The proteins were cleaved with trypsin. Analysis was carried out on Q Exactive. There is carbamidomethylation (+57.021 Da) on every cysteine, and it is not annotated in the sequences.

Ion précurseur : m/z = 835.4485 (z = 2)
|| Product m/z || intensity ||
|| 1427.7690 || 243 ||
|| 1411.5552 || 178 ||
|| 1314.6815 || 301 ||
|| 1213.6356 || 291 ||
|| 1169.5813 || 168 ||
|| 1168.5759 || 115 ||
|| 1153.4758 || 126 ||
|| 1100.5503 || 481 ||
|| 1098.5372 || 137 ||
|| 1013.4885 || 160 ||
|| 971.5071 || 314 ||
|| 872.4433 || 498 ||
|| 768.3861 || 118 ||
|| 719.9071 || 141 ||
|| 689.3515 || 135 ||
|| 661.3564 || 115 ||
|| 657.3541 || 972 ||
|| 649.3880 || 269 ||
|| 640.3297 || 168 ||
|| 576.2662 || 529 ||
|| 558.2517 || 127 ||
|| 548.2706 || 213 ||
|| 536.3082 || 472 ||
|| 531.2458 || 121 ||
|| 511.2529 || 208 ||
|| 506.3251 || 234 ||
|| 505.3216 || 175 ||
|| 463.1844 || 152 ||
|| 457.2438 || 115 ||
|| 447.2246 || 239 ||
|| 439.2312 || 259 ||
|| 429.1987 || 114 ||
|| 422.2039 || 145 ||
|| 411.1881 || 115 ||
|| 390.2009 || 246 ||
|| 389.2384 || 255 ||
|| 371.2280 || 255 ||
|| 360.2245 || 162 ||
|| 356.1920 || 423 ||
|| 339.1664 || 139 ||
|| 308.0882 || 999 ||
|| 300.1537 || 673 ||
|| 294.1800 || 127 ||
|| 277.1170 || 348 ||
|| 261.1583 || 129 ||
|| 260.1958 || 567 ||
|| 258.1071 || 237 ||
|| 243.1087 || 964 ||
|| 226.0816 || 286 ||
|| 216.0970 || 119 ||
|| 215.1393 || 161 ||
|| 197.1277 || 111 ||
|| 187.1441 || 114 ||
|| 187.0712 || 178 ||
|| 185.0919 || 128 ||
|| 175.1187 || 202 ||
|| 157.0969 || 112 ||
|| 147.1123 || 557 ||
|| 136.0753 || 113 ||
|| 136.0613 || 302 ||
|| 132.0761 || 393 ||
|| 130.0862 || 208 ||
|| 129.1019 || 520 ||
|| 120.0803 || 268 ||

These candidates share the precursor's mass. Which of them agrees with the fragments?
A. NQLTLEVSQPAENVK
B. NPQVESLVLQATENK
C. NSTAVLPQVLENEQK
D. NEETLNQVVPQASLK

Result: A, NQLTLEVSQPAENVK. Matched b and y ions stand at 12 for A, 5 for B, 1 for C and 3 for D.

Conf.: 90%
Peaks accounted for: 657.3541 y6; 243.1087 b2; 147.1123 y1; 129.1019 y1-H2O; 872.4433 y8; 1100.5503 y10; 356.1920 b3; 971.5071 y9; 1314.6815 y12; 1213.6356 y11; 226.0816 b2-NH3; 439.2312 b4-H2O; 1427.7690 y13; 511.2529 PAENV internal; 130.0862 y1-NH3; 640.3297 y6-NH3; 360.2245 y3; 339.1664 b3-NH3; 768.3861 y7-NH3; 457.2438 b4